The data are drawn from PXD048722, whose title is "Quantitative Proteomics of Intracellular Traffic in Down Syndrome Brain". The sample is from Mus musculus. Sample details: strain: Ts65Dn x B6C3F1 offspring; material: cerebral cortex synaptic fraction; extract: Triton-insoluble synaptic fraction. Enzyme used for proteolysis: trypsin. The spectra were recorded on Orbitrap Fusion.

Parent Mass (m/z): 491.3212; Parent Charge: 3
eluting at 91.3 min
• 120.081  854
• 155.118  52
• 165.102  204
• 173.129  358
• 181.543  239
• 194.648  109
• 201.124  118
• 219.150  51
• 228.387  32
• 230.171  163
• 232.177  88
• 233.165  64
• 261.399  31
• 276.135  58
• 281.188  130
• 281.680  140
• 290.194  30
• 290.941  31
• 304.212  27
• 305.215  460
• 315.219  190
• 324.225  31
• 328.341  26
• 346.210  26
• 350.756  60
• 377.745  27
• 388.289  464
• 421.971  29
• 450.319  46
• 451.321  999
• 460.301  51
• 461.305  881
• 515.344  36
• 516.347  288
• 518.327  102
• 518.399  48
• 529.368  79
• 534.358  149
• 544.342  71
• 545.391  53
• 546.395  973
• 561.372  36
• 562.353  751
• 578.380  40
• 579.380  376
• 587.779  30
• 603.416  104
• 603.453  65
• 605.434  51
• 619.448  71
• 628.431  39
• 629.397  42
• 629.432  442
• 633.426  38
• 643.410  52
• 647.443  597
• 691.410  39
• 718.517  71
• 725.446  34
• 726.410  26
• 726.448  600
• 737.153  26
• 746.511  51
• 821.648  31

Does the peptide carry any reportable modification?
Yes - a TMTpro tag on K2 and a TMTpro tag on K7.

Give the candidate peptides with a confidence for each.
1. LK[TMTpro]TVFQK[TMTpro], probability 0.90

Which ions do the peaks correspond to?
451.32,y1+
579.38,y2+
290.19,y2++
726.45,y3+
546.40,b2+
647.44,b3+
324.23,b3++
746.51,b4+
561.37,y2-H2O+
562.35,y2-NH3+
281.68,y2-NH3++
529.37,b2-NH3+
629.43,b3-H2O+
315.22,b3-H2O++
518.40,a2+
619.45,a3+
718.52,a4+
173.13,internal-TV-CO
201.12,internal-TV
276.14,internal-FQ
516.35,internal-K[TMTpro]T-H2O
534.36,internal-K[TMTpro]T
633.43,internal-K[TMTpro]TV
120.08,imm(F)
305.22,intact tag

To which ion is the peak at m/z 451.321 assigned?
The signal at m/z 451.321 corresponds to y1+, namely the last residue (K), charge 1+.

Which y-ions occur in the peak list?
y1, y2 and y3.

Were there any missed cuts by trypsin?
Uncut after K2; total 1.

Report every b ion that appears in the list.
b2, b3 and b4.